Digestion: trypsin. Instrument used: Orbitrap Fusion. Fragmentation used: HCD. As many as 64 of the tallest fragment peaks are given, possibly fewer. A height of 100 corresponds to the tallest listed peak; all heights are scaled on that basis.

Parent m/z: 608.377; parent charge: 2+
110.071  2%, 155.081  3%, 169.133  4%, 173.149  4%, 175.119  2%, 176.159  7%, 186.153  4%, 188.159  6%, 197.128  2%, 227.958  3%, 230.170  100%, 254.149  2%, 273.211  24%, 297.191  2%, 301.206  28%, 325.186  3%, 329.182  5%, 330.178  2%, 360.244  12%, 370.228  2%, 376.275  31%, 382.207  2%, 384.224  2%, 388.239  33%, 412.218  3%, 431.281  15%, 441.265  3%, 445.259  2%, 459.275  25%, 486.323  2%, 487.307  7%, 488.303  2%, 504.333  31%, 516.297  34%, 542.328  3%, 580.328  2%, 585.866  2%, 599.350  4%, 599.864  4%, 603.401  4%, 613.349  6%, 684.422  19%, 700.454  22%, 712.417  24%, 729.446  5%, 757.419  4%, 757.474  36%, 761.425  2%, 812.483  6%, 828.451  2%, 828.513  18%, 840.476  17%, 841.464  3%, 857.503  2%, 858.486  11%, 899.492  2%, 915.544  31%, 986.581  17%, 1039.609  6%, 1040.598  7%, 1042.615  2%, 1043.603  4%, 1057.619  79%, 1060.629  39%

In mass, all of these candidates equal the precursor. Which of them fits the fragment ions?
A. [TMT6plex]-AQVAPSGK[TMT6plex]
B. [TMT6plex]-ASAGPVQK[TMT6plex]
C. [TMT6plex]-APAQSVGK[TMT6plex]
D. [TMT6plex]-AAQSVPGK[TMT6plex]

B

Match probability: 99%
Peak labels:
155.081 → internal-GP
169.133 → internal-PV-CO
197.128 → internal-PV
230.170 → intact tag
254.149 → internal-GPV
273.211 → a1
301.206 → b1
325.186 → internal-PVQ
360.244 → a2
370.228 → b2-H2O
376.275 → y1
382.207 → internal-GPVQ
388.239 → b2
431.281 → a3
441.265 → b3-H2O
459.275 → b3
486.323 → y2-H2O
487.307 → y2-NH3
488.303 → a4
504.333 → y2
516.297 → b4
599.864 → prec-NH3^2+
603.401 → y3
613.349 → b5
684.422 → a6
700.454 → y4
712.417 → b6
757.474 → y5
812.483 → a7
828.513 → y6
840.476 → b7
915.544 → y7